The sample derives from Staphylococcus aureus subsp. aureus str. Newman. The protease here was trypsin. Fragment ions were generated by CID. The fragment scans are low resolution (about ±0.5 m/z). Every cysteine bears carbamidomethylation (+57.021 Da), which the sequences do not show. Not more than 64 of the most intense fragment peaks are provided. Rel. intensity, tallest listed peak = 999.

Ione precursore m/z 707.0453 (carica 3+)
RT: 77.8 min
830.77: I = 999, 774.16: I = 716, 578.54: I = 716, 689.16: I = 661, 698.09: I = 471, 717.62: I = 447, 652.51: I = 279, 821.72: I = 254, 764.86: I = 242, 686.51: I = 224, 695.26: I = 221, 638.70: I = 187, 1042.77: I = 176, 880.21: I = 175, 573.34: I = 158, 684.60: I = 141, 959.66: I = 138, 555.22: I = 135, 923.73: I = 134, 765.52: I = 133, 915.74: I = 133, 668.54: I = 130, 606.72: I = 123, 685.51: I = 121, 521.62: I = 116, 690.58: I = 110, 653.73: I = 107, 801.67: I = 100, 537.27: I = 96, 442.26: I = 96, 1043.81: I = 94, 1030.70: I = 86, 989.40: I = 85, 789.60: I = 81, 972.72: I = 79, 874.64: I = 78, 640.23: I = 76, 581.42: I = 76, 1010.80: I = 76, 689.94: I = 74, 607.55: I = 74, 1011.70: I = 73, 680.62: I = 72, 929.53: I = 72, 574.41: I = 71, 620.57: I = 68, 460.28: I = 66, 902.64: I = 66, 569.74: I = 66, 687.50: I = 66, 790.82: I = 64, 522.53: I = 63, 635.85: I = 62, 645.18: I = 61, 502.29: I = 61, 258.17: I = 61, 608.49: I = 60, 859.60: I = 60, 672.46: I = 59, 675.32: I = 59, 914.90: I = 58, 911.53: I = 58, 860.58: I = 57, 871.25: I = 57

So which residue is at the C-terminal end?
It is arginine (R).

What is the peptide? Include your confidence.
AAMSVLIGTNTAEAHPVIASR[Label:13C(6)15N(4)] [99%]

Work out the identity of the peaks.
{"652.51": "y6", "789.60": "y7", "638.70": "y12++", "689.16": "y13++", "717.62": "y14++", "774.16": "y15++", "830.77": "y16++", "923.73": "y18++", "460.28": "b5", "573.34": "b6", "686.51": "b7", "821.72": "y16-H2O++", "442.26": "b5-H2O", "668.54": "b7-H2O", "915.74": "b19-H2O++", "555.22": "y5 or b6-H2O", "880.21": "y17++ or b18-H2O++", "989.40": "y19++ or y9", "574.41": "b6 isotope", "687.50": "b7 isotope"}

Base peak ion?
For m/z 830.77, the assignment is y16++: the last 16 residues (LIGTNTAEAHPVIASR), charge 2+.